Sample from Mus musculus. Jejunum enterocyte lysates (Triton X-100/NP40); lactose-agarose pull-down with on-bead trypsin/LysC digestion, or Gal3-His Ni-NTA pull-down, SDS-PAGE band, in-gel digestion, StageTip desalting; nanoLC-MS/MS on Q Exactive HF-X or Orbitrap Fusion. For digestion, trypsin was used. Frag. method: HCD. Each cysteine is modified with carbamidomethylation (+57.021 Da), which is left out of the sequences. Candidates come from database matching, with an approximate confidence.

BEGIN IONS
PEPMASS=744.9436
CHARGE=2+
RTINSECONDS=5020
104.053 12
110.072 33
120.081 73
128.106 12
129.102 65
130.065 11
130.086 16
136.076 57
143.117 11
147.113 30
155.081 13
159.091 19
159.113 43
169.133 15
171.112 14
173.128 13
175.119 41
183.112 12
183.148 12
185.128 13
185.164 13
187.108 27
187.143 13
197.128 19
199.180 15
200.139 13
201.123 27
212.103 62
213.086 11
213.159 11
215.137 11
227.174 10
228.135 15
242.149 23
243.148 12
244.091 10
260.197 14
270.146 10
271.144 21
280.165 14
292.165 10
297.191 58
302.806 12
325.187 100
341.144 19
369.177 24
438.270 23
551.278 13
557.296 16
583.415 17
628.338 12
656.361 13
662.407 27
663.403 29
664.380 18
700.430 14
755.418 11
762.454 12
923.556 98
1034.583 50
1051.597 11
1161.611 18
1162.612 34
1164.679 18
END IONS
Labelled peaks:
325.187	b3+
923.556	y8+
129.102	y1-H2O+
212.103	b2+
297.191	a3+
1034.583	y9-NH3+
147.113	y1+
438.270	b4+
341.144	internal PEN
583.415	y5+
130.086	y1-NH3+
260.197	y2+
155.081	b1+
551.278	internal PENPL
Potential peptides:
1. [Delta:H(2)C(2)]-QGLLQPENPLLLK [90%]
Mass error: +1.0 ppm | Matched intensity: 38% | Protein match: Cytochrome P450 3A13 (Cyp3a13, Q64464) | Species: Mus musculus | Measured neutral mass: 1487.873 Da